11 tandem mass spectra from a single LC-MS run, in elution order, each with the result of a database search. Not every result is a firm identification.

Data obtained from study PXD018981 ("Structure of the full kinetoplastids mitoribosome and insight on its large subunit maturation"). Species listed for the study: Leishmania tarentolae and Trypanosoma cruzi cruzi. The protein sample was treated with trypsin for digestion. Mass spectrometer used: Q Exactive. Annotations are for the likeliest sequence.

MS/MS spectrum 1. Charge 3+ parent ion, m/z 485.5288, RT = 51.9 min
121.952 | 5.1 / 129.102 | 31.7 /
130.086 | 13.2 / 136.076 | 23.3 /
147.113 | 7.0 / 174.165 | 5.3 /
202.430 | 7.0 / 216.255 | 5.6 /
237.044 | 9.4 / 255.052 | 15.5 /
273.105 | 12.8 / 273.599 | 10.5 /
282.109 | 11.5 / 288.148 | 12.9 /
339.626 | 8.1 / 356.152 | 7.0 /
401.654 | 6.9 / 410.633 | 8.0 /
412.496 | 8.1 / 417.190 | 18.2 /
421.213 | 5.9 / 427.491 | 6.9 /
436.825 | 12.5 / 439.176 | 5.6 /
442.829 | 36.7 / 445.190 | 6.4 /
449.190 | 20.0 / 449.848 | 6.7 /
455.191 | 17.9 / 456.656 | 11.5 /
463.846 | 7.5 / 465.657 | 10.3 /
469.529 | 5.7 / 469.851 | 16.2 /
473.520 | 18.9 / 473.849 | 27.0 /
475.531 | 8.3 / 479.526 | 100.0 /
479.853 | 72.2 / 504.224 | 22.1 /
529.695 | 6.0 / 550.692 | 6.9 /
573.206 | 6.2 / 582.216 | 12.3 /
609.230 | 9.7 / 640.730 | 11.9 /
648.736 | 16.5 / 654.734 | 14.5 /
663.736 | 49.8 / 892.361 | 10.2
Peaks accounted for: y1 +K (147.113) | y5++ (339.626) | b2 +RM (288.148) | b3 +E (417.190) | b4 +S (504.224) | b7++ +LC[Carbamidomethyl]D[Cation:Ca] (465.657) | b8++ +Q (529.695) | b9++ +S (573.206) | b10++ +Y (654.734) | y1-H2O (129.102) | y1-NH3 (130.086) | y6-H2O++ (410.633) | y10-H2O++ (640.730) | b7-H2O++ (456.656) | p-H2O+++ (479.526) | p-NH3+++ (479.853) | imm Y (136.076)
Possible peptides:
1) RMESLC[Carbamidomethyl]DQSYK with a calcium ion in place of two protons (+37.947 Da) (unlocalised) | 90%

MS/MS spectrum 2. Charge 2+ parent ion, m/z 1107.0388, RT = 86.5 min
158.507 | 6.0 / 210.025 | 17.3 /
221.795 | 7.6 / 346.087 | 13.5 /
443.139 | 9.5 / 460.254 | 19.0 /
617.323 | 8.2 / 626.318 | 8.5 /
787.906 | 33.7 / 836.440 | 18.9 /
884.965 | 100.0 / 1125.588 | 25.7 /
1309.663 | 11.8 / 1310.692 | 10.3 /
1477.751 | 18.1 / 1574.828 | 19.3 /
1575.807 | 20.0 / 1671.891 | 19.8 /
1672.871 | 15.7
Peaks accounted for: y13 (1125.588) | y15 +PS (1309.663) | y17 +PA (1477.751) | y18 +P (1574.828) | y18++ (787.906) | y19 +P (1671.891) | y19++ (836.440) | y20++ +P (884.965) | b3 +DDD (346.087) | PPPPA internal (460.254)
Possible peptides:
1) DDDVPPPPAPSPPPSAASAAASAK | 90%
Modified residues: none; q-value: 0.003

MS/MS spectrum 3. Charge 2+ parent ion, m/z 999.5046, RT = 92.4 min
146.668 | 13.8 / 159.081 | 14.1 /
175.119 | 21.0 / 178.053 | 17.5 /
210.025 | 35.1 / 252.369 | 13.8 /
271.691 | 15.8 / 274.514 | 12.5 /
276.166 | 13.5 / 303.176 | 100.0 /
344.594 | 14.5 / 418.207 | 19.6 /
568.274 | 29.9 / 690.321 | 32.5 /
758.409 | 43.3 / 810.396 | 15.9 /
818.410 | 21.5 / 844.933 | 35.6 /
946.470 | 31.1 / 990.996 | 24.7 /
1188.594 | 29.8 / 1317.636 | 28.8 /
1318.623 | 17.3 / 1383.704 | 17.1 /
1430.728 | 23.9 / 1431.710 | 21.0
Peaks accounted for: y1 +R (175.119) | y3 +GA (303.176) | y4 +N[Deamidated] (418.207) | y7 +NAS (690.321) | y8 +K (818.410) | y9 +Q (946.470) | y11 +EL (1188.594) | y12 +E (1317.636) | y13 +L (1430.728) | b4 (568.274) | b6 +LE (810.396) | p-NH3++ (990.996)
Possible peptides:
1) YFKELEELQKNASN[Deamidated]GAR | 98%
Modified residues: deamidation on N14; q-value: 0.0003

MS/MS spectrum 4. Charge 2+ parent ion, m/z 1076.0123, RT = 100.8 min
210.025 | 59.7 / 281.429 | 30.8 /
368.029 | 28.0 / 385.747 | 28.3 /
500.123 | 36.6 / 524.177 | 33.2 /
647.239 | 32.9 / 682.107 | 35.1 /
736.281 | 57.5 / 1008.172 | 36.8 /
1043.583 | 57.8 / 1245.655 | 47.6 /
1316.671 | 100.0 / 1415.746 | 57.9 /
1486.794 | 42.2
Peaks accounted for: y9 (1043.583) | y11 +SD (1245.655) | y12 +A (1316.671) | y13 +V (1415.746) | y14 +A (1486.794) | b7 (736.281) | b6-H2O (647.239)
Possible peptides:
1) DYADEAAVASDN[Deamidated]AVDKVQLR | 55%
2) DYADEAAVASDNAVDKVQ[Deamidated]LR | 20%
3) another sequence or form | 25%
Positional isomers that this scan does not fully resolve.

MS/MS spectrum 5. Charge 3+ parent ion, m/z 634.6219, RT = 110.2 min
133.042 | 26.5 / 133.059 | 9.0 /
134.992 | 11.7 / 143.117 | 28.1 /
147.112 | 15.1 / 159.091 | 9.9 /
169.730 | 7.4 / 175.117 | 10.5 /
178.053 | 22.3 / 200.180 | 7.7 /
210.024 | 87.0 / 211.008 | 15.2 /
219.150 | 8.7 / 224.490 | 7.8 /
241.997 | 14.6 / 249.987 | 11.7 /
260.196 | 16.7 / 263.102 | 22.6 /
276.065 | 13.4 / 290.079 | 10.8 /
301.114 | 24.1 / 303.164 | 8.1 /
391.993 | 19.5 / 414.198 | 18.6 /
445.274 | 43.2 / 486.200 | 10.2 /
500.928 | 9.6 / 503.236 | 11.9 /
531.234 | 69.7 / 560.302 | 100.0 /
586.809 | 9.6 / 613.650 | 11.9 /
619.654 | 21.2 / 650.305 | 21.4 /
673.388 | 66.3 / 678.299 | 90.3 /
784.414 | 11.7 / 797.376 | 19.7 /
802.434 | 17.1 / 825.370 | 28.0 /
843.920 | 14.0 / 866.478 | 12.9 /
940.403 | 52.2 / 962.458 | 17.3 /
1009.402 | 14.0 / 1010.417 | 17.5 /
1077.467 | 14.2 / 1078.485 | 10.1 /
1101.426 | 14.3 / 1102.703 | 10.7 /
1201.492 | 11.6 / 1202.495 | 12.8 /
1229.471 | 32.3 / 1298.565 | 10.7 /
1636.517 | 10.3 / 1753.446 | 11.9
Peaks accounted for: y1 +K (147.112) | y2 +L (260.196) | y4 +GQ (445.274) | y5 +N[Deamidated] (560.302) | y6 +L (673.388) | y7 +E (802.434) | y8 +C[Carbamidomethyl] (962.458) | b4 (531.234) | b5 +F (678.299) | b6 +F (825.370) | b7 +D (940.403) | b9 +C[Carbamidomethyl]E (1229.471) | y7-H2O (784.414) | a4 (503.236) | a5 (650.305) | a6 (797.376) | FD internal (263.102) | DC[Carbamidomethyl] internal (276.065) | C[Carbamidomethyl]E internal (290.079) | N[Deamidated]GQ internal (301.114) | LN[Deamidated]GQ internal (414.198) | imm C(cam) (133.042)
Possible peptides:
1) RMNEFFDC[Carbamidomethyl]ELN[Deamidated]GQLK | 99%
Modified residues: carbamidomethylation on C8 and deamidation on N11; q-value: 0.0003

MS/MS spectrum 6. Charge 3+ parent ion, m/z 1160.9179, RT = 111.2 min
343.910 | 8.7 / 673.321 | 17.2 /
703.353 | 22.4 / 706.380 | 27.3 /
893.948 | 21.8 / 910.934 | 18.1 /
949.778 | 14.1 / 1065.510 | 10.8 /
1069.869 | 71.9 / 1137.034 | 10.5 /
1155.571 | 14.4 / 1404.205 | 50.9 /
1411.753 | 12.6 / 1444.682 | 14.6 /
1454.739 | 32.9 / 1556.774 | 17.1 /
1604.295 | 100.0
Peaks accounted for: y12 (1411.753) | y12++ (706.380) | y15++ +PYD (893.948) | y23++ (1404.205) | y24++ +T (1454.739) | y27++ +PSD (1604.295) | y27+++ (1069.869) | b7 (673.321)
Possible peptides:
1) SGKPSDTPEYKQVYLPYDTAPTPLELERER via the M+1 peak | 60%
2) another sequence or form | 40%

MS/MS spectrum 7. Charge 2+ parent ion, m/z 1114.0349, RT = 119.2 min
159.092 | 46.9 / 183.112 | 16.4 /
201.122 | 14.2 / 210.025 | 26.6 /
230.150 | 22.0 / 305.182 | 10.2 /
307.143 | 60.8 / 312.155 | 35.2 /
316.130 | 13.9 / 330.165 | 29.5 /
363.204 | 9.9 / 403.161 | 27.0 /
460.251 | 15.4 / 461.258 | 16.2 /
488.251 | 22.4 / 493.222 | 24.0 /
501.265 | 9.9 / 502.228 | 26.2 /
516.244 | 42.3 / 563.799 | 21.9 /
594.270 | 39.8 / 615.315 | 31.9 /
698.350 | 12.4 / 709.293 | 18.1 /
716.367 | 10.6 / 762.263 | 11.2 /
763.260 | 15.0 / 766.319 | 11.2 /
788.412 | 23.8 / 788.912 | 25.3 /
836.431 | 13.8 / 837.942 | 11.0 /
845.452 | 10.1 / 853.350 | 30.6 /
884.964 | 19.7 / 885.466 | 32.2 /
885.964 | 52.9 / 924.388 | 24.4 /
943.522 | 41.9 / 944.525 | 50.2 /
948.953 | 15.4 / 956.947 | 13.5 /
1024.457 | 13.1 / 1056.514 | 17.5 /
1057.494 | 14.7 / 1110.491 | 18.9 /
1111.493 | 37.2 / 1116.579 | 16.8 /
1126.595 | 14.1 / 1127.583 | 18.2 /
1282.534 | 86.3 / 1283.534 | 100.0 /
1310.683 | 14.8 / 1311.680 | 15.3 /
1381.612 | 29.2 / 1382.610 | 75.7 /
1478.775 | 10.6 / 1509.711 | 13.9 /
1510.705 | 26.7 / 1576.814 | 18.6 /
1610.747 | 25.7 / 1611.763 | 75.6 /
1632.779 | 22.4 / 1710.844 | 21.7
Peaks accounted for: y2 +C[Carbamidomethyl]K (307.143) | y3 +W (493.222) | y4 +T (594.270) | y5 +D (709.293) | y6 +G (766.319) | y7 +S (853.350) | y8 +A (924.388) | y10 +SV (1110.491) | y12 +GD (1282.534) | y13 +V (1381.612) | y14 +K (1509.711) | y15 +T (1610.747) | b2 +IS (201.122) | b3 +E (330.165) | b4 +W (516.244) | b5 +V (615.315) | b6 +T (716.367) | b8 +KV (943.522) | b2-H2O (183.112) | b3-H2O (312.155) | b6-H2O (698.350) | a4 (488.251) | SEW internal (403.161) | SEWV internal (502.228) | imm W (159.092) | b8 13C (944.525) | y10 13C (1111.493) | y12 13C (1283.534) | y13 13C (1382.610) | y14 13C (1510.705) | y15 13C (1611.763)
Possible peptides:
1) ISEWVTKVGDSVASGDTWC[Carbamidomethyl]K via the M+2 peak | 99%
Modified residues: carbamidomethylation on C19; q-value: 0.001

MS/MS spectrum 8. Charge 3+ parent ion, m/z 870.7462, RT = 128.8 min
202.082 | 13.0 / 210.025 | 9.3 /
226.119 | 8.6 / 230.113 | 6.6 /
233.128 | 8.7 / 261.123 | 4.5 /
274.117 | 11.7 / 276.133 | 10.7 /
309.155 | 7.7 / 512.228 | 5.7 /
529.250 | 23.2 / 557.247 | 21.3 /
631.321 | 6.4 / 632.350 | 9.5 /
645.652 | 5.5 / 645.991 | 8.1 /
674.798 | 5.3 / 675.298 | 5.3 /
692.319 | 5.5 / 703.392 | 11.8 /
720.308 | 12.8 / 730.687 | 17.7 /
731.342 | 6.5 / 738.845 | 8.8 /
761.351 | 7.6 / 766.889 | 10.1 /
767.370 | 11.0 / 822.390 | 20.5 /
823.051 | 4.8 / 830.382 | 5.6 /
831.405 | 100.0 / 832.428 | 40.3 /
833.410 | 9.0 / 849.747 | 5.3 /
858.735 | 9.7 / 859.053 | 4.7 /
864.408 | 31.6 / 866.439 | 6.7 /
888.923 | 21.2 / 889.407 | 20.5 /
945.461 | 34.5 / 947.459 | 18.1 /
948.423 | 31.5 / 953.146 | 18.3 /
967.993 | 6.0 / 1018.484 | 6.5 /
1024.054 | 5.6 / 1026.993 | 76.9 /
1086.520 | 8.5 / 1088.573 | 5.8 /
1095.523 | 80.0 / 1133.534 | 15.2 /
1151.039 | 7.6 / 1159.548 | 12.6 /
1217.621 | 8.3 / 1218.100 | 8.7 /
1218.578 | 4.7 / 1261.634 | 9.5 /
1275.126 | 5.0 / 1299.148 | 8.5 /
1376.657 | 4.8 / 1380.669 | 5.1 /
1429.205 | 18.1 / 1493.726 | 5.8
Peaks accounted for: y5 (632.350) | y6 +A (703.392) | y7 +E (832.428) | y8 +D (947.459) | y9 +W (1133.534) | y10 +K (1261.634) | y10++ (631.321) | y11 +D (1376.657) | y12++ +R (766.889) | y13++ +E (831.405) | y14++ +D (888.923) | y15++ +L (945.461) | y16++ +Y (1026.993) | y17++ +H (1095.523) | y18++ +Q (1159.548) | b5 (557.247) | b6 +Y (720.308) | b8 +LD (948.423) | b11++ +ERD (674.798) | b12++ +K (738.845) | b14++ +WD (889.407) | y13-H2O++ (822.390) | y16-NH3++ (1018.484) | y17-H2O++ (1086.520) | y18-NH3++ (1151.039) | b3-H2O (274.117) | a5 (529.250) | a6 (692.319) | p-H2O+++ (864.408) | FQ internal (276.133) | b11++ 13C (675.298)
Possible peptides:
1) GSFQHYLDERDKWDEAWLTGR via the M+1 peak | 99%
Modified residues: none; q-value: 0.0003; Organism: Trypanosoma cruzi

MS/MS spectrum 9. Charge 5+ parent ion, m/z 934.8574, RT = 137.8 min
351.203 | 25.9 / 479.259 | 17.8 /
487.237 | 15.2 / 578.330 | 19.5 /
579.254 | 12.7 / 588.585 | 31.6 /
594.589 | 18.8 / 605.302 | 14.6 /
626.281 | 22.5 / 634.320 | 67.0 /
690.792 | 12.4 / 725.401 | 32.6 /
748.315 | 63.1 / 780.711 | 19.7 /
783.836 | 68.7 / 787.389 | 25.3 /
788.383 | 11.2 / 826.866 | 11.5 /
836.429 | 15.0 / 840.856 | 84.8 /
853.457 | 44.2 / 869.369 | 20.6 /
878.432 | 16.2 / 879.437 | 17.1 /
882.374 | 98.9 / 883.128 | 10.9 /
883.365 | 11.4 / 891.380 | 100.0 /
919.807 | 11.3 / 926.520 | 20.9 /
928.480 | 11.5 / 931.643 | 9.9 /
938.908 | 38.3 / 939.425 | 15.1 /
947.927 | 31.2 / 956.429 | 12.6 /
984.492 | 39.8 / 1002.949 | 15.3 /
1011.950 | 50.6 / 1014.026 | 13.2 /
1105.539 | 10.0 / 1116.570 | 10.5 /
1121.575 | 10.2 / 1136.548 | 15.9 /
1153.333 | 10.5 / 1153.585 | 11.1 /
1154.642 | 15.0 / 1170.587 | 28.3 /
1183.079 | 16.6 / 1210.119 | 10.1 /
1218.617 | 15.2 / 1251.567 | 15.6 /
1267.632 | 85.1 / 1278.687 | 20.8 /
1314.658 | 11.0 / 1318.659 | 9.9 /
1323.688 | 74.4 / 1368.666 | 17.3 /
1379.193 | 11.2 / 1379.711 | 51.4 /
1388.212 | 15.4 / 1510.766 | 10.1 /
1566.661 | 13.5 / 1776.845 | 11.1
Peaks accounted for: y3 +FGK (351.203) | y4 +Q (479.259) | y5 +V (578.330) | y6 +F (725.401) | y7 +Q (853.457) | y8 +M (984.492) | y9 +W (1170.587) | y10 +P (1267.632) | y10++ (634.320) | y11 +T (1368.666) | y13 +AA (1510.766) | y15 +HE (1776.845) | y20++ (1183.079) | y21++ +A (1218.617) | y23++ +PL (1323.688) | b7 (787.389) | b8++ +W (487.237) | b9 +Y (1136.548) | b10 +D (1251.567) | b10++ (626.281) | b11++ +E (690.792) | b12++ +D (748.315) | b13 +A (1566.661) | b13++ (783.836) | b14++ +N (840.856) | b15++ +T (891.380) | b15+++ (594.589) | b16++ +L (947.927) | b17++ +Q (1011.950) | y7-NH3 (836.429) | y21-NH3++ (1210.119) | y23-H2O++ (1314.658) | y24-NH3++ (1379.193) | b8-NH3 (956.429) | b15-H2O++ (882.374) | b16-H2O++ (938.908) | b16-NH3++ (939.425) | b17-H2O++ (1002.949)
Possible peptides:
1) AQAHLEHWYDEDANTLQPLAFEALKHEAATPWMQFVQFGK via the M+2 peak | 99%
Modified residues: none; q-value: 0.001

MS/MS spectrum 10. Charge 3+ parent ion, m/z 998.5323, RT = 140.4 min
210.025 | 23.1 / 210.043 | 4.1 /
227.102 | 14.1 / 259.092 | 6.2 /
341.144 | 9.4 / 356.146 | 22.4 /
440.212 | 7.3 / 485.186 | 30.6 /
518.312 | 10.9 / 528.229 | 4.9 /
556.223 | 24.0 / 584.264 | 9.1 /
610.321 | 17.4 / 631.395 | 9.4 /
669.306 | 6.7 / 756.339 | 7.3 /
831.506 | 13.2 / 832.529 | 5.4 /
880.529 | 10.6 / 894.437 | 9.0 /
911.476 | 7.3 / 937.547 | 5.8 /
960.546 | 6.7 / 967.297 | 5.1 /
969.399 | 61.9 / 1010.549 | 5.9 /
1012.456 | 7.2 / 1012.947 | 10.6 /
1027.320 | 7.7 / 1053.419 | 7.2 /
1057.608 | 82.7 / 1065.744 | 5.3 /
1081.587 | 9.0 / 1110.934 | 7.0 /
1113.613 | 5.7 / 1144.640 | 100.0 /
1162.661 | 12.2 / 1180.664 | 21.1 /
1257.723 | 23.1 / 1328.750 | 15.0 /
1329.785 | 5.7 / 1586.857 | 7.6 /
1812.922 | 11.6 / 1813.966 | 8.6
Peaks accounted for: y4 (518.312) | y5 +I (631.395) | y7 +SL (831.506) | y8 +E (960.546) | y9 +P (1057.608) | y10 +S (1144.640) | y11 +I (1257.723) | y12 +A (1328.750) | y14 +EE (1586.857) | y16 +PE (1812.922) | b9 (911.476) | b10 +V (1010.549) | b11 +A (1081.587) | b12 +V (1180.664) | b12-H2O (1162.661) | PE internal (227.102) | EE internal (259.092) | PNE internal (341.144) | PEE internal (356.146) | PNEV internal (440.212) | PEEE internal (485.186) | PEEEA internal (556.223) | PNEVAV internal (610.321) | PEEEAI internal (669.306)
Possible peptides:
1) VGIISTPNEVAVPEEEAISPESLIMVLR via the M+1 peak | 90%
Modified residues: none; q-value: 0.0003; Organism: Trypanosoma cruzi

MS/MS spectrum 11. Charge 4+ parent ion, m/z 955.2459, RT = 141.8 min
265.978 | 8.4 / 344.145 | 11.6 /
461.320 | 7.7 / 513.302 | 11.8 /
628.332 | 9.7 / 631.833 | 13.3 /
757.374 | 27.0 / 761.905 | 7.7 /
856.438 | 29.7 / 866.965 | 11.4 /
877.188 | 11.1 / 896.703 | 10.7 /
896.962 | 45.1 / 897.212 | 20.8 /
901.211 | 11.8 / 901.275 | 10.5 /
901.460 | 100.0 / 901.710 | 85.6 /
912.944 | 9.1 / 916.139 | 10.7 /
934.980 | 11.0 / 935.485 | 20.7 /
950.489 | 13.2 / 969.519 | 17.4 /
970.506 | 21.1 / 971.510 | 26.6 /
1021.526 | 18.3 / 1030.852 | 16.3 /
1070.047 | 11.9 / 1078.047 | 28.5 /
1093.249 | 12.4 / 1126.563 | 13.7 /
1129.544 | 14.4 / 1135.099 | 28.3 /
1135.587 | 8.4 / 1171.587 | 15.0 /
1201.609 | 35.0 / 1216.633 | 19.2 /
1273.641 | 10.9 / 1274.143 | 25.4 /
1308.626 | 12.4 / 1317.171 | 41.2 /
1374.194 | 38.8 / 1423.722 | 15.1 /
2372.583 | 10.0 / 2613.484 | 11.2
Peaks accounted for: y10++ (631.833) | y15++ (934.980) | y16++ +A (970.506) | y18++ +NT (1078.047) | y21++ +DYI (1273.641) | y22++ +S (1317.171) | y23+++ +I (916.139) | y31++++ (901.211) | b9 (971.510) | y22-NH3++ (1308.626) | p-NH3++++ (950.489) | y31++++ 13C (901.460) | y31++++ 13C2 (901.710) | y15++ 13C (935.485) | y21++ 13C (1274.143)
Possible peptides:
1) TIPKTSVDEVISDYINTAHLIQDEMTRDLWLAK via the M+2 peak | 55%
2) TIPKTSVDEVISDYINTAHLIQ[Deamidated]DEMTRDLWLAK via the M+1 peak | 25%
3) TIPKTSVDEVISDYIN[Deamidated]TAHLIQDEMTRDLWLAK via the M+1 peak | 5%
The extra dalton could be deamidation or an isotope peak.